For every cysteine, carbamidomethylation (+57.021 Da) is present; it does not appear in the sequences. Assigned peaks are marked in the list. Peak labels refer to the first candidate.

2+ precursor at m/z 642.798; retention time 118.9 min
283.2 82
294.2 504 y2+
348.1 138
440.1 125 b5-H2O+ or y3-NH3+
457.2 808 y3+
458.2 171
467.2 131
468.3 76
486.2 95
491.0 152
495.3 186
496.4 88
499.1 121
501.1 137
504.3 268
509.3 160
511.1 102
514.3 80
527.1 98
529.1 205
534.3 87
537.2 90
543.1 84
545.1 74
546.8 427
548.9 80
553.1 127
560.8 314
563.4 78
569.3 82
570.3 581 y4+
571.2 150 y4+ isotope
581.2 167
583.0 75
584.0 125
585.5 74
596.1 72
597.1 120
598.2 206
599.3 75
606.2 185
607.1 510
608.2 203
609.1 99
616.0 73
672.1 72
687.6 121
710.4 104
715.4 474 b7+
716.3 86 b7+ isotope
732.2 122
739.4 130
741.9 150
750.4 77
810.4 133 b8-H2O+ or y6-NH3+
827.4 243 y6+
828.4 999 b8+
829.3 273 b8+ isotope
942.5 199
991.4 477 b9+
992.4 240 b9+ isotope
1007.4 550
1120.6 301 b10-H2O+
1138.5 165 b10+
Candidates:
- DAPSSWALYFQ (prob. 0.85)
- DAPSSAWLYFQ (prob. 0.15)
Two adjacent residues could be the other way round.
Molecular formula: C61H81N13O18
Theoretical neutral mass: 1283.5823 Da
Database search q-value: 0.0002
Protein: Cytochrome c oxidase subunit 2 (cox2, P21534)
Location: 10-20
Organism: Schizosaccharomyces pombe
Observed mass: 1283.581 Da
Residues the ladder does not order: D1-S5, W6-A7

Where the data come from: Derived from Schizosaccharomyces pombe OY26. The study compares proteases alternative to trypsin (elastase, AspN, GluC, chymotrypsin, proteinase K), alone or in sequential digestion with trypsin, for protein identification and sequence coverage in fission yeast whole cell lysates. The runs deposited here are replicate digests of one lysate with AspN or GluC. Experimental condition: strain: oy26; material: whole cell lysate; extract: in-gel digest with AspN. Proteins were cut into peptides with Asp-N. Data were collected with CID fragmentation on LTQ Orbitrap Elite. Expect fragment mass errors of up to 0.5 m/z.